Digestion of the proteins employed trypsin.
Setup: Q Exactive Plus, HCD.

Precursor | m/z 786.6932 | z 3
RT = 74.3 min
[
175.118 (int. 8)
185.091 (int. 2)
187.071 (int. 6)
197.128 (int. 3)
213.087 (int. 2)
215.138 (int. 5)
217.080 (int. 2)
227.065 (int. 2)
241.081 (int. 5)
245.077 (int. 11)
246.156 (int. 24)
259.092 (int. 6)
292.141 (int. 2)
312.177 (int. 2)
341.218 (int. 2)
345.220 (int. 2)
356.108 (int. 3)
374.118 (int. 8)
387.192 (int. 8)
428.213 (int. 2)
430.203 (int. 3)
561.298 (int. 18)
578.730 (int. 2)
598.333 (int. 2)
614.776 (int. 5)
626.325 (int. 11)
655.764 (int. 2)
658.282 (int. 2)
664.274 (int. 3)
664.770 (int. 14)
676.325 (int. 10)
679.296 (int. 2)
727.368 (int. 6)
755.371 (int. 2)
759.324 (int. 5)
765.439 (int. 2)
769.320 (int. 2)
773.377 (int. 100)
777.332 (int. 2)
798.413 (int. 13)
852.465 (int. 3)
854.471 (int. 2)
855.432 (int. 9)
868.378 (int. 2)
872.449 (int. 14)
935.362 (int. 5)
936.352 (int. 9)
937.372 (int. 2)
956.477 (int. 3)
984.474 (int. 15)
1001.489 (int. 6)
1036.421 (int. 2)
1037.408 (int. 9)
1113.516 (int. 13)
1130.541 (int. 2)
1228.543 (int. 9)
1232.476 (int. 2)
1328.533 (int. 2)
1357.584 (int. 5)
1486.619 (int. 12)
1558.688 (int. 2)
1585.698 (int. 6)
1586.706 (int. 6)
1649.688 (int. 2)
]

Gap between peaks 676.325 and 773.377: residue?
Difference 97.052, in line with proline (P) (residue mass 97.053).

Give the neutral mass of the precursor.
A neutral mass of 2357.058 Da follows from (m/z − 1.00728) × 3.

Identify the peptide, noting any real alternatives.
SGERPVTAGEEDEEVPDSIDAR (very high, 99%)

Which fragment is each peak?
[(175.118, "y1"), (185.091, "int. PD-CO"), (187.071, "int. GE"), (197.128, "int. PV"), (213.087, "int. PD"), (217.080, "int. ED-CO"), (227.065, "int. ED-H2O"), (241.081, "int. EE-H2O"), (245.077, "int. ED"), (246.156, "y2"), (259.092, "int. EE"), (356.108, "int. EED-H2O"), (374.118, "int. EED"), (387.192, "y7²⁺"), (430.203, "b4"), (561.298, "y5"), (598.333, "a6"), (614.776, "b12²⁺"), (626.325, "b6"), (676.325, "y6"), (679.296, "b13²⁺"), (727.368, "b7"), (755.371, "y7-H2O"), (773.377, "y7"), (798.413, "b8"), (855.432, "b9"), (872.449, "y8"), (956.477, "a10"), (984.474, "b10"), (1001.489, "y9"), (1113.516, "b11"), (1130.541, "y10"), (1228.543, "b12"), (1357.584, "b13"), (1486.619, "b14"), (1585.698, "b15"), (1586.706, "b15 isotope")]